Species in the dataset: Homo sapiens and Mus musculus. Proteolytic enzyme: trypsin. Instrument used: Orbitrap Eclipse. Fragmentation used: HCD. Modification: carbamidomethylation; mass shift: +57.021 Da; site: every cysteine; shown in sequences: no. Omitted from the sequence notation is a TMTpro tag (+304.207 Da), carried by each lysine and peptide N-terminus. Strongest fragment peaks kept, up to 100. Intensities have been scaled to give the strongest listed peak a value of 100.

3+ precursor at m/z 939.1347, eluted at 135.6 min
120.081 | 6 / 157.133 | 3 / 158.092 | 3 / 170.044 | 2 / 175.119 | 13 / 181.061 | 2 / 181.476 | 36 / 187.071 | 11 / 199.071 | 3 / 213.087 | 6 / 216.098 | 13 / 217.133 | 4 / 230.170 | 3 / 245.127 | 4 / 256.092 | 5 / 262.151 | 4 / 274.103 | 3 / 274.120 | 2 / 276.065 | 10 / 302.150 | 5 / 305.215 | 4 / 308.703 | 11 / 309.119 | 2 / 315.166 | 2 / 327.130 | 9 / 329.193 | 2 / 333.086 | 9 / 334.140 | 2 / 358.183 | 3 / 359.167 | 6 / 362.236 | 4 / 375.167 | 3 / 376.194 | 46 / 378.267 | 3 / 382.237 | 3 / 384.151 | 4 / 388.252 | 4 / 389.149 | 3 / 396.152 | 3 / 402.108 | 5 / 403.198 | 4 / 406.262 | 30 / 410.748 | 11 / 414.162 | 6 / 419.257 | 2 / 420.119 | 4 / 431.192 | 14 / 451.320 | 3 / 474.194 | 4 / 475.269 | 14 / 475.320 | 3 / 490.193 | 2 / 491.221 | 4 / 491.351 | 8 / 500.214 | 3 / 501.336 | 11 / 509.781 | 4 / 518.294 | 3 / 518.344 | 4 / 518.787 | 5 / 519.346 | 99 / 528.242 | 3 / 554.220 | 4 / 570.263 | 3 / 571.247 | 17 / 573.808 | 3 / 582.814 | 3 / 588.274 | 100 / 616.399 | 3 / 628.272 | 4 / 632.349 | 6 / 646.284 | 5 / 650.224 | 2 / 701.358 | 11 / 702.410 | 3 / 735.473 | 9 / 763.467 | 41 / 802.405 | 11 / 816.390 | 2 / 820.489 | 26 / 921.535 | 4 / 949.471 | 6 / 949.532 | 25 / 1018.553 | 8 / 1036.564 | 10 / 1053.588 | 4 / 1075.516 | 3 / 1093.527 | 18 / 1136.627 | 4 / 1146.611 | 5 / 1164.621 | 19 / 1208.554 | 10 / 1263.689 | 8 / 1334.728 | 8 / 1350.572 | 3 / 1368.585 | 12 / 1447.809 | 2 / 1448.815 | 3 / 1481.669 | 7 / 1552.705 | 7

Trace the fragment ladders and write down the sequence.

With m/z 939.1347 and charge 3+, the precursor has a neutral mass of 2814.382 Da.

y ladder as read from the C-terminus, with water plus a proton (19.018) as the base:
y1 175.119: +156.101 = R
y2 262.151: +87.032 = S
y3 376.194: +114.043 = N
y4 491.221: +115.027 = D
y5 588.274: +97.053 = P
y6 701.358: +113.084 = L/I
y7 802.405: +101.047 = T
y8 949.471: +147.066 = F
y10 1093.527: +144.056 = possibly G + S
y11 1208.554: +115.027 = D
y12 1368.585: +160.031 = C(+57.02)
y13 1481.669: +113.084 = L/I
y14 1552.705: +71.036 = A
Final y -> MH+: 1262.68 = a gap, not read here

For the b series, read from the N-terminus and start from a proton (1.007):
b1 406.262: +405.255 = T with the terminal +304.21
b2 519.346: +113.084 = L/I
b3 616.399: +97.053 = P
b4 763.467: +147.068 = F
b5 820.489: +57.022 = G
b6 949.532: +129.043 = E
b7 1036.564: +87.032 = S
b8 1164.621: +128.057 = Q
b9 1263.689: +99.068 = V
b10 1334.728: +71.039 = A
b11 1447.809: +113.081 = L/I

That gives TLPFGESQVALCD[144.056 Da]FTLPDNSR; these steps do not settle the rest. I and L are not distinguished.

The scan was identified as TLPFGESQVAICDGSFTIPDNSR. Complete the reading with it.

GS weighs 144.053, for the gap of 144.056.
Its calculated mass is 2814.382 Da, and the precursor gives 2814.382.

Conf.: very strong, 99%
Annotated peaks: 588.27 = y5, 519.35 = b2, 376.19 = y3, 763.47 = b4, 406.26 = b1, 820.49 = b5, 949.53 = b6, 1164.62 = b8, 1093.53 = y10, 571.25 = y5-NH3, 431.19 = int(PFGE), 216.10 = int(SQ), 175.12 = y1, 1368.59 = y12, 802.41 = y7, 701.36 = y6, 187.07 = int(GE), 501.34 = b2-H2O, 1036.56 = b7, 276.07 = int(CD), 1208.55 = y11, 333.09 = int(CDG), 327.13 = int(PDN), 735.47 = a4, 1018.55 = b7-H2O, 1263.69 = b9, 491.35 = a2, 1334.73 = b10, 1481.67 = y13, 1552.71 = y14, 949.47 = y8, 359.17 = y3-NH3, 414.16 = int(PDNS), 120.08 = F immonium, 213.09 = int(PD), 1146.61 = b8-H2O, 646.28 = int(PFGESQ), 302.15 = int(PFG), 256.09 = int(GES-H2O), 420.12 = int(CDGS), 262.15 = y2, 305.22 = intact tag, 1136.63 = a8, 245.13 = y2-NH3, 921.54 = a6, 491.22 = y4, 474.19 = y4-NH3, 616.40 = b3, 274.10 = int(GES), 1075.52 = y10-H2O, 158.09 = y1-NH3, 378.27 = a1, 570.26 = y5-H2O, 1448.82 = b11 iso1, 389.15 = int(ICD), 358.18 = y3-H2O, 1350.57 = y12-H2O, 334.14 = int(FGE), 1447.81 = b11, 274.12 = int(IC), 315.17 = int(SQV)